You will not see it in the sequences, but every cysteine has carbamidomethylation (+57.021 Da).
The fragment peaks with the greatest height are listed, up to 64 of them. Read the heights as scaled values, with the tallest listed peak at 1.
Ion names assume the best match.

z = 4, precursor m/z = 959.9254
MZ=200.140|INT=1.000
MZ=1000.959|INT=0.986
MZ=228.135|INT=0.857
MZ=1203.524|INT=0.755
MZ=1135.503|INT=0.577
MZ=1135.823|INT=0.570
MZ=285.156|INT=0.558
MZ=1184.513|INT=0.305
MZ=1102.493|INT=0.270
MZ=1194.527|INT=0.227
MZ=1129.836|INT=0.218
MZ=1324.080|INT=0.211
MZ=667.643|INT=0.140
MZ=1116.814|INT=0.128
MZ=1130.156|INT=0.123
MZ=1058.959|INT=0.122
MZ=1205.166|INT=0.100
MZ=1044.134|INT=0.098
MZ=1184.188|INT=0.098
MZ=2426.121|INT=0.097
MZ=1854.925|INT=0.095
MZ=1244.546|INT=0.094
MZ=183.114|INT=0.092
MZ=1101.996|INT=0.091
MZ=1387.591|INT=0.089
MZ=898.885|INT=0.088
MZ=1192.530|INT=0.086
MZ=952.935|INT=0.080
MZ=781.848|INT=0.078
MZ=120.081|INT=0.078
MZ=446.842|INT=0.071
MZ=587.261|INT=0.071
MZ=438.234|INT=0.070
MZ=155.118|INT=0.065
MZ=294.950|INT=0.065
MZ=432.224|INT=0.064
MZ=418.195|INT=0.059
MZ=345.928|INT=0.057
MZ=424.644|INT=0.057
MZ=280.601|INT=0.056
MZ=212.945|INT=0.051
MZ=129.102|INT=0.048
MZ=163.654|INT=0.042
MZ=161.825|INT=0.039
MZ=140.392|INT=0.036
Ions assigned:
- Imm-F, 120.081
- y1-H2O, 129.102
- a2, 200.140
- b2, 228.135
- b3, 285.156
- b4, 432.224
- y3, 438.234
- b12-NH3++, 587.261
- y17+++, 667.643
- b16++, 781.848
- y17++, 1000.959
- y19++, 1101.996
- y19++ isotope, 1102.493
- y32+++, 1135.503
- y33+++, 1184.513
- y22++, 1194.527
- y34+++, 1203.524
Peptide call: NLGFGGGSEENKEEGGASDPAAAQGMTREEYEEYQK at M+1 (confidence 85%) / another sequence or form (confidence 15%)
PTMs: none; Bond coverage: 8 of 35; Protein: Complexin-4 (CPLX4, Q7Z7G2); Observed mass: 3835.672 Da (M+1 peak); Residues whose order the peaks leave open: N1-L2, G5-E14, S18-D19, P20-E33, Y34-K36

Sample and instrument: Taxonomy: Homo sapiens. Enzymatic digestion was performed using trypsin. Fragmentation mode: HCD.